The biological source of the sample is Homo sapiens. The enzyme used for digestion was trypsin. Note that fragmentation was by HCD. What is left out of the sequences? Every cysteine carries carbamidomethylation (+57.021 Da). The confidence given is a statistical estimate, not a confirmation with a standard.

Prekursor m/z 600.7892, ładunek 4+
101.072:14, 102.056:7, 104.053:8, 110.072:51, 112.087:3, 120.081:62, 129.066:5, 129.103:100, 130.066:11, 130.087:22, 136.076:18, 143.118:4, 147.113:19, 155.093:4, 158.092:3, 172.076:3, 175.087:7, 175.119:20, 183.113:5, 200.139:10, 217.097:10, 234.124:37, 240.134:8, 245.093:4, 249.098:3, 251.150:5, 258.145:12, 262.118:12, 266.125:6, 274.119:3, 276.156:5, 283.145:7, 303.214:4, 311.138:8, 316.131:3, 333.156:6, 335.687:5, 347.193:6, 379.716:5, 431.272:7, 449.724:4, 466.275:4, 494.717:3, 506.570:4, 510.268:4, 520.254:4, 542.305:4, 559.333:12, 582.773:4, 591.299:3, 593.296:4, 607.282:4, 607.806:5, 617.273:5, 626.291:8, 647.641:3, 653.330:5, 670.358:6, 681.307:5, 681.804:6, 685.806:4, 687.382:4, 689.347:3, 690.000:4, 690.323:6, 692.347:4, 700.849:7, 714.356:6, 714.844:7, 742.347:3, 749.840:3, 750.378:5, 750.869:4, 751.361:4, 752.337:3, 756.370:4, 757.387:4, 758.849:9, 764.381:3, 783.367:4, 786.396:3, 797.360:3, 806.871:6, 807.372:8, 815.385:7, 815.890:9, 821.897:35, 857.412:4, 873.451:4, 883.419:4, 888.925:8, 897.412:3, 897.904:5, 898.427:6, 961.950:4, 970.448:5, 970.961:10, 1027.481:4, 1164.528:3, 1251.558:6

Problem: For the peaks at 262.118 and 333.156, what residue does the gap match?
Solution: Gap: 71.038 | Match: alanine (A) | Residue mass: 71.037

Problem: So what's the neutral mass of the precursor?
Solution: From (m/z − 1.00728) × 4 we get 2399.128 Da.

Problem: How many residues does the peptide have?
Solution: Length: 19 residues.

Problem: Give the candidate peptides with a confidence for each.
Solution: NFAKYFLHQSHEEREHAEK (high, 90%)

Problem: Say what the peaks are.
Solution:
  147.113 y1
  276.156 y2
  347.193 y3
  898.427 y7
  449.724 y7(2+)
  1027.481 y8
  1164.528 y9
  582.773 y9(2+)
  1251.558 y10
  626.291 y10(2+)
  690.323 y11(2+)
  758.849 y12(2+)
  815.385 y13(2+)
  888.925 y14(2+)
  970.448 y15(2+)
  690.000 y16(3+)
  262.118 b2
  333.156 b3
  129.103 y1-18
  130.087 y1-17
  258.145 y2-18
  130.066 y2-17(2+)
  681.307 y11-18(2+)
  681.804 y11-17(2+)
  749.840 y12-18(2+)
  806.871 y13-17(2+)
  961.950 y15-17(2+)
  245.093 b2-17
  316.131 b3-17
  607.282 b5-17
  807.372 b13-18(2+)
  234.124 a2
  200.139 int(AK)
  251.150 int(LH)
  266.125 int(HQ)
  283.145 int(YF-28)
  311.138 int(YF)
  510.268 int(FAKY)
  101.072 immonium Q
  102.056 immonium E
  110.072 immonium H
  112.087 immonium R-17
  120.081 immonium F
  136.076 immonium Y
  815.890 y13(2+) iso1

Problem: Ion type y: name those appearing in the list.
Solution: y1, y2, y3, y7, y8, y9, y10, y11, y12, y13, y14, y15 and y16.

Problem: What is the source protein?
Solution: Ferritin heavy chain (FTH1, P02794), residues 51 to 69.